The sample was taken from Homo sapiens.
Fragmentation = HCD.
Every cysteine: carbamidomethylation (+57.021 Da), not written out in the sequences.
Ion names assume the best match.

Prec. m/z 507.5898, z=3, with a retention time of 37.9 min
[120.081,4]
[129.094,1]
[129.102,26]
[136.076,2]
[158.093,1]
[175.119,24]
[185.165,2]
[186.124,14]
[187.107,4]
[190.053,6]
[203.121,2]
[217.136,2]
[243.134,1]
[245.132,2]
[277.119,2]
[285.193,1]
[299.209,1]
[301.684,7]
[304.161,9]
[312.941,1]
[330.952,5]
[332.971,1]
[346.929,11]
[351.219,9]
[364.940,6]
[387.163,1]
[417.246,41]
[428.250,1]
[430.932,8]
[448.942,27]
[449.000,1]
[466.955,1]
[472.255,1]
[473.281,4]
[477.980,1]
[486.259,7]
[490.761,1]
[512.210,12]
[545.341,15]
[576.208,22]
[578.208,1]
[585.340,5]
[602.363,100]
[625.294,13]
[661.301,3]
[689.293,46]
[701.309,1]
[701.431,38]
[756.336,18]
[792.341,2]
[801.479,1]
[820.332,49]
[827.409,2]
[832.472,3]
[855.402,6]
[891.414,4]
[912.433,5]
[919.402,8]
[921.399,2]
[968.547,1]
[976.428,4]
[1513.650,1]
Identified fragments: 158.093 y1-NH3; 175.119 y1; 186.124 internal-GK; 190.053 b1; 217.136 internal-LM-CO; 243.134 internal-LE; 245.132 internal-LM; 285.193 internal-VGK; 299.209 internal-GKL; 301.684 y5^2; 304.161 y2; 351.219 y6^2; 387.163 internal-DRD; 417.246 y3; 428.250 internal-GKLE; 473.281 y8^2; 486.259 parent-CH4SO^3; 512.210 b4-CH4SO; 545.341 y4; 576.208 b4; 585.340 y5-NH3; 602.363 y5; 625.294 b5-CH4SO; 661.301 a5; 689.293 b5; 701.431 y6; 756.336 b6-CH4SO; 792.341 a6; 820.332 b6; 832.472 y7; 855.402 b7-CH4SO; 919.402 b7; 976.428 b8
Possible identities:
1) (ac)-M(ox)DRDLMVGKLER [very strong]
Molecular formula: C62H109N19O21S2
Theoretical neutral mass: 1519.7487 Da
Intensity explained: 79%
From protein: Protein LZIC (LZIC, Q8WZA0)
Residues: 113-124
Taxon: Homo sapiens
Measured neutral mass: 1519.748 Da
Stretches of unproven order: D2-D4